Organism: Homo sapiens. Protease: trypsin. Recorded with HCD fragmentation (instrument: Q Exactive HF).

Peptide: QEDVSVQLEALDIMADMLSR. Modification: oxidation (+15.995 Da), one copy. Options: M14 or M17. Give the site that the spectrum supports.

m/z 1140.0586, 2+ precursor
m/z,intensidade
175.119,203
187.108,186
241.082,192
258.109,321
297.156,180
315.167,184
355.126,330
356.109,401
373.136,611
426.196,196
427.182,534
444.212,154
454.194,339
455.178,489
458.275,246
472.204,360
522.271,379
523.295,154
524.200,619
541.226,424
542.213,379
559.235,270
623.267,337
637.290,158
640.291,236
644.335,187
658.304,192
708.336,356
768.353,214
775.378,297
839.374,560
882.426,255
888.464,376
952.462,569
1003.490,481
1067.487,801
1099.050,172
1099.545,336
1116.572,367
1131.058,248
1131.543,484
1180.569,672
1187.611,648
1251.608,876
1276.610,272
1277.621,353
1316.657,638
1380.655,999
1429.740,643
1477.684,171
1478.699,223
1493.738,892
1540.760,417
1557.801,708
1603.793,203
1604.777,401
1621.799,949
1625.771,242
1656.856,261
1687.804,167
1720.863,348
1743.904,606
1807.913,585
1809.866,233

Judged by y4 at 522.271 and y6 at 708.336, the fit is to M17 and not to M14. The residue carrying it is M17: QEDVSVQLEALDIMADM[Oxidation]LSR.

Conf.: 99%
Explained peaks: [(175.119, "y1 +R"), (522.271, "y4 +M[Oxidation]LS"), (708.336, "y6 +AD"), (839.374, "y7 +M"), (952.462, "y8 +I"), (1067.487, "y9 +D"), (1180.569, "y10 +L"), (1251.608, "y11 +A"), (1380.655, "y12 +E"), (1493.738, "y13 +L"), (1621.799, "y14 +Q"), (1720.863, "y15 +V"), (1807.913, "y16 +S"), (258.109, "b2 +QE"), (373.136, "b3 +D"), (472.204, "b4 +V"), (559.235, "b5 +S"), (658.304, "b6 +V"), (458.275, "y4-CH4SO"), (644.335, "y6-CH4SO"), (775.378, "y7-CH4SO"), (888.464, "y8-CH4SO"), (1003.490, "y9-CH4SO"), (1116.572, "y10-CH4SO"), (1187.611, "y11-CH4SO"), (1316.657, "y12-CH4SO"), (1429.740, "y13-CH4SO"), (1557.801, "y14-CH4SO"), (1603.793, "y14-H2O"), (1604.777, "y14-NH3"), (1656.856, "y15-CH4SO"), (1743.904, "y16-CH4SO"), (241.082, "b2-NH3"), (355.126, "b3-H2O"), (356.109, "b3-NH3"), (454.194, "b4-H2O"), (455.178, "b4-NH3"), (541.226, "b5-H2O"), (542.213, "b5-NH3"), (640.291, "b6-H2O"), (768.353, "b7-H2O"), (882.426, "b8-NH3"), (1625.771, "b15-NH3"), (444.212, "a4"), (1131.543, "parent-NH3^2"), (187.108, "internal-VS"), (297.156, "internal-SVQ-H2O"), (315.167, "internal-SVQ")]